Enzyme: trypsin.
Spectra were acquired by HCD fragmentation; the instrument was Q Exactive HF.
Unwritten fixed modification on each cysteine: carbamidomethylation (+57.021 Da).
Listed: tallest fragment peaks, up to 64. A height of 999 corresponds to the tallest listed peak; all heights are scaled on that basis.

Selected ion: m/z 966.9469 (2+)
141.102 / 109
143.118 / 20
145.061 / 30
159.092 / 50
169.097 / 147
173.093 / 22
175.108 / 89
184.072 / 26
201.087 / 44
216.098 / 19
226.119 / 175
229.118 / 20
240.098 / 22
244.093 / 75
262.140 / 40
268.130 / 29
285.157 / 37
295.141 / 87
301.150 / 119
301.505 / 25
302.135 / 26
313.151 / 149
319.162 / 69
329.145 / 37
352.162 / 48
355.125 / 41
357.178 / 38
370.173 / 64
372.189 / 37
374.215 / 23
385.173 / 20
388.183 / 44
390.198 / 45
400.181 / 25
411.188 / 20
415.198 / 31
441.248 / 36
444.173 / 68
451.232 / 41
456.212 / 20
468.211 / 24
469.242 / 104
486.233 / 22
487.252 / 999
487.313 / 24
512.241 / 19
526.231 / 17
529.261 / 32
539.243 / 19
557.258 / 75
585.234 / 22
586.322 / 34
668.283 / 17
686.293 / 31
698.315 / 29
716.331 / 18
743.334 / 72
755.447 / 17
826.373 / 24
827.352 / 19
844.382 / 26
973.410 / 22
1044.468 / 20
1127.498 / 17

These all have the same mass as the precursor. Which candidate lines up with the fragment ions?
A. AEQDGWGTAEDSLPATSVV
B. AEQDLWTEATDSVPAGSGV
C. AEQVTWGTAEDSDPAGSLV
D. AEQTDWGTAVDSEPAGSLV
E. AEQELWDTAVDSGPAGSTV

Pick B, AEQDLWTEATDSVPAGSGV.

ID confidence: high
Peak identities: 141.102 is int. PA-CO, 145.061 is int. GS, 159.092 is imm W, 169.097 is int. PA, 173.093 is a2, 175.108 is y2, 201.087 is b2, 216.098 is int. AGS, 226.119 is int. PAG, 229.118 is int. DL, 244.093 is int. QD, 262.140 is y3, 301.150 is a3, 302.135 is int. TEA, 313.151 is int. PAGS, 319.162 is y4, 329.145 is b3, 357.178 is int. QDL, 370.173 is int. PAGSG, 372.189 is y5-H2O, 390.198 is y5, 415.198 is int. DLW, 444.173 is b4, 469.242 is y6-H2O, 487.252 is y6, 529.261 is a5, 539.243 is b5-H2O, 557.258 is b5, 586.322 is y7, 743.334 is b6, 826.373 is b7-H2O, 827.352 is b7-NH3, 844.382 is b7, 1044.468 is b9, 1127.498 is b10-H2O